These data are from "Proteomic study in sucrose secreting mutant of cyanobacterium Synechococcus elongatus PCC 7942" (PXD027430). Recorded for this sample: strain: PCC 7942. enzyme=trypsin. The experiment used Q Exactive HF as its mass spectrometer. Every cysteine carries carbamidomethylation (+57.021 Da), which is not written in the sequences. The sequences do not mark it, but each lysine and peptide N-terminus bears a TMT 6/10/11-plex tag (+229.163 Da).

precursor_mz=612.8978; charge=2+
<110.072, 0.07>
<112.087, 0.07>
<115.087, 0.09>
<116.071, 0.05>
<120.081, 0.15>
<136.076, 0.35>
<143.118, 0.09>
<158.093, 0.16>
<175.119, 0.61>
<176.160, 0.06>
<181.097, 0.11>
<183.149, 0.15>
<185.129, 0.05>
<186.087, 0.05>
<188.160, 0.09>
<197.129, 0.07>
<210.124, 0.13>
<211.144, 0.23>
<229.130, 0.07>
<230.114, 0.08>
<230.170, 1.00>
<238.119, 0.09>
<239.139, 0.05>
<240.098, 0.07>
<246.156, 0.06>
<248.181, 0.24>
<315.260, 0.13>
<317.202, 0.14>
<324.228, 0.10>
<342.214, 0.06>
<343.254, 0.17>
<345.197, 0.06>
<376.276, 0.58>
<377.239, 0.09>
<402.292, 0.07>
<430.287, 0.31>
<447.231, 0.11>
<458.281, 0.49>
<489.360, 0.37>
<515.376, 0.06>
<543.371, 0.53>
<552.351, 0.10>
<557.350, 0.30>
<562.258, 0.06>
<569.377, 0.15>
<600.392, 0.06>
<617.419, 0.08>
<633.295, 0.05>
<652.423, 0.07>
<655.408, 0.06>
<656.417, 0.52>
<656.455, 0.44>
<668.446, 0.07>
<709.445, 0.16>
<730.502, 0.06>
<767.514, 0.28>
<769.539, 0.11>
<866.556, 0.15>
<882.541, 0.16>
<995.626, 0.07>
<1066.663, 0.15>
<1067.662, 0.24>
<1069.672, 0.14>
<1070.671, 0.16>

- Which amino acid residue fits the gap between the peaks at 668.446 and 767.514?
  A residue mass of 99.068, that of valine (V), matches the observed gap of 99.068.

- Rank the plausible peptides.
  LDVVPLLAR
Certainty: very high, 99%
Also possible: none found

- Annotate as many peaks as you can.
  imm. R-NH3 112.087 | y1-NH3 158.093 | y1 175.119 | y2-NH3 229.130 | intact tag 230.170 | y2 246.156 | a1 315.260 | PLL internal 324.228 | y3-NH3 342.214 | b1 343.254 | a2 430.287 | b2 458.281 | y5-NH3 552.351 | b3 557.350 | y5 569.377 | b4 656.417 | y6 668.446 | y7 767.514 | b6 866.556 | y8 882.541
Likely co-fragmented peptide: SILLLTQQGYIK (3+), giving y1 376.276 | y2 489.360 | b3 543.371 | y3 652.423 | b4 656.455 | y4 709.445 | b5 769.539